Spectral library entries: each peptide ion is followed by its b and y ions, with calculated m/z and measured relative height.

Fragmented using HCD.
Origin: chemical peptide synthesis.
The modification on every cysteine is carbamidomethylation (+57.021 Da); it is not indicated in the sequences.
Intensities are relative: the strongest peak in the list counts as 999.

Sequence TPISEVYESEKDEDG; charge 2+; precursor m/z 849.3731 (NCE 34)
191.066 95 y(2)
199.108 999 b(2)
312.192 487 b(3)
399.224 361 b(4)
528.266 374 b(5)
563.231 670 y(5)
627.335 274 b(6)
689.822 39 b(12)^2+
692.273 180 y(6)
779.305 450 y(7)
790.398 46 b(7)
798.849 90 y(14)^2+
908.348 238 y(8)
919.441 72 b(8)
1071.411 458 y(9)
1170.480 218 y(10)
1299.522 78 y(11)
1386.554 327 y(12)
1499.638 80 y(13)

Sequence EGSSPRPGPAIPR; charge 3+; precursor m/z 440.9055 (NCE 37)
136.589 7 y(2)^2+
175.119 300 y(1)
187.071 27 b(2)
272.172 381 y(2)
277.176 83 y(5)^2+
354.214 58 y(7)^2+
385.256 100 y(3)
432.264 92 y(8)^2+
456.293 239 y(4)
480.791 999 y(9)^2+
524.307 237 y(10)^2+
553.346 118 y(5)
567.823 160 y(11)^2+
596.333 100 y(12)^2+
610.367 131 y(6)
707.420 606 y(7)

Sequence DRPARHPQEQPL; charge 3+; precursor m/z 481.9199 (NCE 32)
132.102 11 y(1)
229.155 451 y(2)
272.135 41 b(2)
298.667 10 b(5)^2+
367.196 95 b(6)^2+
369.188 14 b(3)
415.723 11 b(7)^2+
479.752 99 b(8)^2+
544.273 497 b(9)^2+
596.326 24 b(5)
608.302 999 b(10)^2+

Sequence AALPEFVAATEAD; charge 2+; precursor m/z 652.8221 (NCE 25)
134.045 479 y(1)
143.081 148 b(2)
205.082 905 y(2)
256.166 559 b(3)
334.124 171 y(3)
353.218 65 b(4)
435.172 383 y(4)
482.261 157 b(5)
506.209 179 y(5)
577.246 999 y(6)
629.329 308 b(6)
676.315 187 y(7)
728.398 914 b(7)
799.435 279 b(8)
870.472 284 b(9)
971.520 175 b(10)
1049.479 357 y(10)
1100.562 74 b(11)

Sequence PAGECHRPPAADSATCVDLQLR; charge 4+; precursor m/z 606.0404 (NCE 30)
169.097 207 b(2)
175.119 205 y(1)
226.119 117 b(3)
288.203 105 y(2)
355.161 90 b(4)
416.262 208 y(3)
449.535 72 b(13)^3+
506.897 62 b(15)^3+
529.346 413 y(4)
572.769 77 b(11)^2+
630.283 266 b(12)^2+
644.373 999 y(5)
673.799 409 b(13)^2+
709.318 440 b(14)^2+
743.441 466 y(6)
758.875 67 y(14)^2+
759.841 196 b(15)^2+
807.401 65 y(15)^2+
808.352 112 b(7)
839.857 97 b(16)^2+
903.472 241 y(7)
946.904 63 b(18)^2+

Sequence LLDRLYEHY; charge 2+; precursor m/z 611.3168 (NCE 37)
182.081 229 y(1)
227.175 60 b(2)
319.140 310 y(2)
448.183 31 y(3)
498.303 224 b(4)
520.780 87 b(8)^2+
774.451 195 b(6)
880.431 27 y(6)
903.493 999 b(7)
995.458 78 y(7)
1040.552 57 b(8)
1108.542 77 y(8)

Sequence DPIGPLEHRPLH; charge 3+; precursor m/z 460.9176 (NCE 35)
156.077 999 y(1)
213.087 507 b(2)
261.661 16 y(4)^2+
269.161 92 y(2)
326.171 70 b(3)
330.190 217 y(5)^2+
366.214 268 y(3)
383.193 55 b(4)
394.712 135 y(6)^2+
451.254 185 y(7)^2+
499.780 469 y(8)^2+
522.315 475 y(4)
528.291 829 y(9)^2+
584.833 121 y(10)^2+
633.359 100 y(11)^2+
659.374 801 y(5)
788.416 599 y(6)
901.500 410 y(7)
998.553 47 y(8)
1055.574 44 y(9)

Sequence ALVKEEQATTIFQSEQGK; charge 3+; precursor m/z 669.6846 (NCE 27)
147.113 24 y(1)
185.128 148 b(2)
204.134 98 y(2)
284.197 46 b(3)
332.193 86 y(3)
338.667 22 y(6)^2+
399.721 95 b(7)^2+
412.201 127 y(7)^2+
412.292 16 b(4)
435.240 95 b(8)^2+
461.235 64 y(4)
468.743 50 y(8)^2+
485.764 70 b(9)^2+
536.288 34 b(10)^2+
541.334 22 b(5)
548.267 370 y(5)
569.791 17 y(10)^2+
592.830 17 b(11)^2+
605.309 6 y(11)^2+
666.364 12 b(12)^2+
670.377 358 b(6)
676.326 361 y(6)
773.909 15 b(14)^2+
798.436 119 b(7)
823.394 999 y(7)
862.429 16 y(15)^2+
869.473 175 b(8)
911.963 40 y(16)^2+
936.479 232 y(8)
970.520 65 b(9)
1037.526 192 y(9)
1071.568 126 b(10)
1138.574 57 y(10)
1184.652 79 b(11)
1209.611 17 y(11)
1331.721 10 b(12)

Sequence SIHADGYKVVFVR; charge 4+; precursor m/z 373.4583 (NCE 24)
175.119 235 y(1)
201.123 45 b(2)
211.132 62 y(3)^2+
260.666 20 y(4)^2+
262.627 42 b(5)^2+
274.187 678 y(2)
324.503 20 b(9)^3+
338.182 145 b(3)
374.247 359 y(6)^2+
409.219 46 b(4)
421.256 999 y(3)
430.903 419 y(11)^3+
436.717 62 b(8)^2+
455.779 18 y(7)^2+
468.598 341 y(12)^3+
484.290 156 y(8)^2+
486.251 277 b(9)^2+
520.324 512 y(4)
535.785 125 b(10)^2+
541.803 68 y(9)^2+
577.322 240 y(10)^2+
581.268 61 b(6)
619.393 226 y(5)
645.851 45 y(11)^2+
744.331 159 b(7)
747.488 45 y(6)
872.426 97 b(8)
971.495 16 b(9)

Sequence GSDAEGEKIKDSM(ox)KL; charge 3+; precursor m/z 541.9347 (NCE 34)
132.102 108 y(1)
145.061 744 b(2)
260.088 703 b(3)
260.197 410 y(2)
331.125 200 b(4)
369.197 71 y(6)^2+
407.232 64 y(3)
425.739 25 y(7)^2+
444.209 41 b(9)^2+
460.167 62 b(5)
489.786 164 y(8)^2+
494.264 380 y(4)
517.189 10 b(6)
554.308 58 y(9)^2+
565.770 12 b(11)^2+
582.818 999 y(10)^2+
609.286 249 b(12)^2+
609.291 249 y(5)
646.231 25 b(7)
647.340 711 y(11)^2+
682.858 859 y(12)^2+
737.386 261 y(6)
740.372 789 y(13)^2+
746.851 43 b(14)^2+
774.326 15 b(8)
783.888 23 y(14)^2+
850.470 139 y(7)
887.411 45 b(9)
978.565 55 y(8)
1107.608 10 y(9)
1164.629 44 y(10)

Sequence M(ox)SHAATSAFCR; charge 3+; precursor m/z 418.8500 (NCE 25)
175.119 127 y(1)
222.089 8 b(4)^2+
235.075 6 b(2)
241.613 185 y(3)^2+
257.608 35 b(5)^2+
277.131 55 y(4)^2+
308.131 24 b(6)^2+
335.150 325 y(2)
351.647 13 b(7)^2+
371.171 9 y(6)^2+
372.134 40 b(3)
443.171 79 b(4)
482.218 999 y(3)
514.208 145 b(5)
553.255 457 y(4)
554.254 138 y(10)^2+
615.255 80 b(6)
640.287 372 y(5)
702.288 104 b(7)
741.335 54 y(6)
773.325 44 b(8)
812.372 15 y(7)